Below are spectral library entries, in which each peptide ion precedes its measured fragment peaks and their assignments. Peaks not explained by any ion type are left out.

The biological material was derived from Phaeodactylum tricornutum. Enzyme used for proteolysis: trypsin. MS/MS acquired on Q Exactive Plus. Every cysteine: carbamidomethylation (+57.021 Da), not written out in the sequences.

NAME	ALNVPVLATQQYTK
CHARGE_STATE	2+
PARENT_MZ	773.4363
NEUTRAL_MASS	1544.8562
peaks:
1148.63 ... 71 "y10"
1131.60 ... 6 "y10-NH3"
952.51 ... 17 "y8"
839.42 ... 15 "y7"
768.39 ... 13 "y6"
667.34 ... 6 "y5"
650.32 ... 3 "y5-NH3"
610.35 ... 4 "internal PVLATQ"
574.82 ... 6 "y10^2"
539.28 ... 7 "y4"
522.25 ... 4 "y4-NH3"
411.22 ... 5 "y3"
398.24 ... 9 "b4"
381.25 ... 6 "internal PVLA"
370.24 ... 18 "a4"
310.21 ... 7 "internal PVL"
299.17 ... 100 "b3"
271.18 ... 5 "a3"
248.16 ... 4 "y2"
230.11 ... 4 "internal TQ"
228.13 ... 12 "internal LN"
214.12 ... 7 "internal NV"
200.14 ... 4 "internal LN-CO"
197.13 ... 14 "internal VP"
186.12 ... 27 "internal NV-CO"
185.13 ... 39 "b2"
169.13 ... 13 "internal VP-CO"
157.13 ... 26 "a2"
147.11 ... 15 "y1"
136.08 ... 27 "imm Y"
130.09 ... 6 "y1-NH3"
129.10 ... 27 "y1-H2O"
$$$$
P(correct): 99%

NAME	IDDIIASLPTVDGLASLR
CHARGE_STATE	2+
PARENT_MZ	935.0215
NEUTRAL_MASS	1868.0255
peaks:
1412.81 ... 14 "y14"
1299.72 ... 32 "y13"
1281.72 ... 3 "y13-H2O"
1228.69 ... 28 "y12"
1141.66 ... 14 "y11"
1028.57 ... 100 "y10"
1011.55 ... 4 "y10-H2O isotope"
1010.55 ... 3 "y10-H2O"
931.52 ... 2 "y9"
830.47 ... 1 "y8"
731.40 ... 4 "y7"
728.38 ... 3 "b7"
710.37 ... 5 "b7-H2O"
616.38 ... 37 "y6"
570.31 ... 4 "b5"
542.31 ... 2 "a5"
457.23 ... 22 "b4"
446.27 ... 2 "y4"
429.23 ... 16 "a4"
385.25 ... 2 "internal IIAS"
344.14 ... 50 "b3"
342.20 ... 5 "internal DII"
316.15 ... 2 "a3"
298.21 ... 2 "internal IIA"
288.20 ... 2 "y2"
272.16 ... 2 "internal IAS"
254.15 ... 4 "internal IAS-H2O"
229.12 ... 8 "b2"
227.18 ... 4 "internal II"
201.12 ... 10 "a2"
199.18 ... 3 "internal II-CO"
185.13 ... 3 "internal IA"
175.12 ... 8 "y1"
159.08 ... 1 "internal AS"
$$$$
P(correct): 99%

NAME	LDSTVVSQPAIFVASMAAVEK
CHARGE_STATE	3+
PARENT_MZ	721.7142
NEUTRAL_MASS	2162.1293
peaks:
1333.71 ... 17 "y13"
1052.54 ... 49 "y10"
998.52 ... 15 "b10"
905.47 ... 43 "y9"
830.42 ... 27 "b8"
812.41 ... 22 "b8-H2O"
806.40 ... 100 "y8"
735.37 ... 67 "y7"
648.34 ... 25 "y6"
615.33 ... 16 "b6"
517.30 ... 31 "y5"
516.27 ... 27 "b5"
498.25 ... 22 "b5-H2O"
446.26 ... 36 "y4"
429.25 ... 16 "internal PAIF"
399.19 ... 25 "b4-H2O"
375.22 ... 30 "y3"
361.15 ... 28 "internal ASMA"
297.15 ... 14 "internal QPA"
290.11 ... 13 "internal ASM"
282.18 ... 32 "internal PAI"
276.15 ... 29 "y2"
261.16 ... 21 "internal IF"
258.14 ... 25 "y2-H2O"
247.14 ... 21 "internal FV"
242.15 ... 13 "internal AAV"
233.16 ... 15 "internal IF-CO"
229.12 ... 41 "b2"
226.12 ... 13 "internal QP"
219.15 ... 48 "internal FV-CO"
216.10 ... 22 "internal SQ"
201.12 ... 50 "a2"
187.11 ... 18 "internal VS"
171.11 ... 16 "internal VA"
169.10 ... 50 "internal PA"
$$$$
P(correct): 99%